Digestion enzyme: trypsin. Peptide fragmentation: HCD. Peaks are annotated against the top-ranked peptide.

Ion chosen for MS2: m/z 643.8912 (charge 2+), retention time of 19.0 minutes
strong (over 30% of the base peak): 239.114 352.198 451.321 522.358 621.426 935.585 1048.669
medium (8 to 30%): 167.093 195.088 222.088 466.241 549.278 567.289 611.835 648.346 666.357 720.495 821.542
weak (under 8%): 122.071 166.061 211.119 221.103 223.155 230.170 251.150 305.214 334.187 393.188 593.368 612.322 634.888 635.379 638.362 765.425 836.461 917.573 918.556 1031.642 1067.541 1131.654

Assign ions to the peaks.
451.321: y1 | 522.358: y2 | 621.426: y3 | 720.495: y4 | 821.542: y5 | 935.585: y6 | 1048.669: y7 | 593.368: y8++ | 239.114: b2 | 352.198: b3 | 466.241: b4 | 567.289: b5 | 666.357: b6 | 765.425: b7 | 836.461: b8 | 917.573: y6-H2O | 918.556: y6-NH3 | 1031.642: y7-NH3 | 221.103: b2-H2O | 334.187: b3-H2O | 549.278: b5-H2O | 648.346: b6-H2O | 211.119: a2 | 638.362: a6 | 634.888: prec-H2O++ | 635.379: prec-NH3++ | 223.155: internal-HI-CO | 251.150: internal-HI | 305.214: intact tag

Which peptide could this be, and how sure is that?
{"THINTVVAK(tmtpro)": "confident"}

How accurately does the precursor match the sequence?
Calc. m/z 643.8912, error 0.0 ppm.